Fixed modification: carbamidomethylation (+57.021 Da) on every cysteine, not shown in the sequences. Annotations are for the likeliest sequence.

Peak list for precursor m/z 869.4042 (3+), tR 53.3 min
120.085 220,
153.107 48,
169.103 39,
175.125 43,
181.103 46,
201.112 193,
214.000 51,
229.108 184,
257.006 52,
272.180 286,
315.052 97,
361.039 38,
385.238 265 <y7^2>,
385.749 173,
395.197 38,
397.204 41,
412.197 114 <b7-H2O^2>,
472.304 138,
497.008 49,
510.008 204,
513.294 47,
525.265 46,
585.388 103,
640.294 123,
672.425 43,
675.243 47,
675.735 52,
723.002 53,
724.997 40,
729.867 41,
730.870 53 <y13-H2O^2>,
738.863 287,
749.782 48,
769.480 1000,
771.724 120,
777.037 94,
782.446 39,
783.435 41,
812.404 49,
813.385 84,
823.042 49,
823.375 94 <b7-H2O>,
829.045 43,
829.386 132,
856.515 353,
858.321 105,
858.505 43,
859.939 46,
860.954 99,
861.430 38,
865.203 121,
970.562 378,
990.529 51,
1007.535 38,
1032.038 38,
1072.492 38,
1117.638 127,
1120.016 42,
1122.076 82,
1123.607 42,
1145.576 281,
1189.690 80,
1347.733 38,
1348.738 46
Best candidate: CRPMPAQDTAMETFNSPSLSLPR
Posterior probability: 60%
Other candidates: nothing close

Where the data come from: The sample is from Homo sapiens. Fragmented using HCD.